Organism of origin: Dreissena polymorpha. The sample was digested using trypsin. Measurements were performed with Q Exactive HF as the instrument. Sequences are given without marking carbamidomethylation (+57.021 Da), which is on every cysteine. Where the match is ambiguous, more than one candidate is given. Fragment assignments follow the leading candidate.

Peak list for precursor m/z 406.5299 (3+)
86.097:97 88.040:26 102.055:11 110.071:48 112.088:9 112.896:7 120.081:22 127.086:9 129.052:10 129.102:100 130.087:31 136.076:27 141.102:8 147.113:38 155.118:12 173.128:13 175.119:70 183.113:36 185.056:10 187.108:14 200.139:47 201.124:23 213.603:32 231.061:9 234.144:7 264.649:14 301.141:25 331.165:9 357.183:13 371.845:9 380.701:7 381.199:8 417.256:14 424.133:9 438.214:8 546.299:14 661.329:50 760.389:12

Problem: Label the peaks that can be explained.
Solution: 175.12 -> y1; 417.26 -> y3; 546.30 -> y4; 661.33 -> y5; 331.17 -> y5++; 760.39 -> y6; 380.70 -> y6++; 438.21 -> y7++; 264.65 -> y4-H2O++; 200.14 -> a2; 86.10 -> imm L/I; 88.04 -> imm D; 102.06 -> imm E; 112.09 -> imm R-NH3

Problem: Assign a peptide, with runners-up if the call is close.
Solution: NLDDVDENKR (firm)

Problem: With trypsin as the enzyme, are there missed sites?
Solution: The number of missed sites is 1: after K9.

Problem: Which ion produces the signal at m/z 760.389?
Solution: m/z 760.389 represents y6, namely the last 6 residues (VDENKR), charge 1+.